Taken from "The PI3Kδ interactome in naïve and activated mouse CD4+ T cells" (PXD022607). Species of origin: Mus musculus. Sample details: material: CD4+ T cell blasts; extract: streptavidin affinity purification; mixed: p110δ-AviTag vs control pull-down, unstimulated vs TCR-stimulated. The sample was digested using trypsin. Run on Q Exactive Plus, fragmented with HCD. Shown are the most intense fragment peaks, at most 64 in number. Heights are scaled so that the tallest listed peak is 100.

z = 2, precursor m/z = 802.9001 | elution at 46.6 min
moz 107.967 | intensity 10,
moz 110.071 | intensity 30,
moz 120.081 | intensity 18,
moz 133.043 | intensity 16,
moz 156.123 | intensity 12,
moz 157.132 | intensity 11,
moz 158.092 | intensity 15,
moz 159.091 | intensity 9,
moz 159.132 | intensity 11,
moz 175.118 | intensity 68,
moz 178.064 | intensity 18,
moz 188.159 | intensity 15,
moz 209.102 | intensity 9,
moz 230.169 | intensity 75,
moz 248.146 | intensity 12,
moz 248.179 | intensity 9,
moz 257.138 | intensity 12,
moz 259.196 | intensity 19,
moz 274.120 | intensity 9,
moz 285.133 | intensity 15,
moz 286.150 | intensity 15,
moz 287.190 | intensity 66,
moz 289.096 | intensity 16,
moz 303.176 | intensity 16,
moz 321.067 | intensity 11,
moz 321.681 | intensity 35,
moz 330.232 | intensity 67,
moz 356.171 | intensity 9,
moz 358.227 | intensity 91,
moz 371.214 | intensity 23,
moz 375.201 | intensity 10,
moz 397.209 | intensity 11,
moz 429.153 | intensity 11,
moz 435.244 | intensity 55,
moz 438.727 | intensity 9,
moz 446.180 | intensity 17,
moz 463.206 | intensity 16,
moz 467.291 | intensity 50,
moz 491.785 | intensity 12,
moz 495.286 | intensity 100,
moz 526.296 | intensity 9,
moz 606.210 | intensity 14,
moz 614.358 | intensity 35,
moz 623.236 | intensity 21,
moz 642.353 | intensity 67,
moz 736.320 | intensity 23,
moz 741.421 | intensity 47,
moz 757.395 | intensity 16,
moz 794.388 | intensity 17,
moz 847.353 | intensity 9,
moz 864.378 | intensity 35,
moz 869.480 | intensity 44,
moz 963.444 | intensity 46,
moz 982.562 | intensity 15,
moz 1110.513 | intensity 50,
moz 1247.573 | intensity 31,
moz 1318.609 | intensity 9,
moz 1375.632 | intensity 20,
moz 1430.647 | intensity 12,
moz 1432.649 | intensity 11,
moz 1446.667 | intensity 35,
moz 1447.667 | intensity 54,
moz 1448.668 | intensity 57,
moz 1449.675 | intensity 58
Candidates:
#1 (+229.16)-GAHFVQLC(+57.02)C(+57.02)QR (prob. 99%)
PTMs: a TMT 6/10/11-plex tag on the N-terminus, carbamidomethylation on C8 and carbamidomethylation on C9
Chemical formula: C65[13C]4H110N21[15N]O18S2
Explained intensity: 75%
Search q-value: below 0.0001
From protein: Methylcrotonoyl-CoA carboxylase beta chain, mitochondrial (Mccc2, Q3ULD5)
Taxon: Mus musculus
Precursor neutral mass: 1603.786 Da
Order taken from the database: none
Fragment matches: y1 +R (175.118); y2 +Q (303.176); y3 +C(+57.02) (463.206); y4 +C(+57.02) (623.236); y5 +L (736.320); y6 +Q (864.378); y7 +V (963.444); y8 +F (1110.513); y9 +H (1247.573); y10 +A (1318.609); b1 +(+229.16)-G (287.190); b2 +A (358.227); b3 +H (495.286); b4 +F (642.353); b5 +V (741.421); b5²⁺ (371.214); b6 +Q (869.480); b6²⁺ (435.244); b7 +L (982.562); b7²⁺ (491.785); y1-NH3 (158.092); y2-NH3 (286.150); y3-NH3 (446.180); y4-NH3 (606.210); y6-NH3 (847.353); a1 (259.196); a2 (330.232); a3 (467.291); a4 (614.358); prec-NH3²⁺ (794.388); int. AH (209.102); int. HF-CO (257.138); int. LC(+57.02) (274.120); int. HF (285.133); int. C(+57.02)Q (289.096); int. C(+57.02)C(+57.02) (321.067); int. AHF (356.171); int. FVQ (375.201); Imm-H (110.071); Imm-F (120.081); Imm-C(cam) (133.043); whole tag (230.169)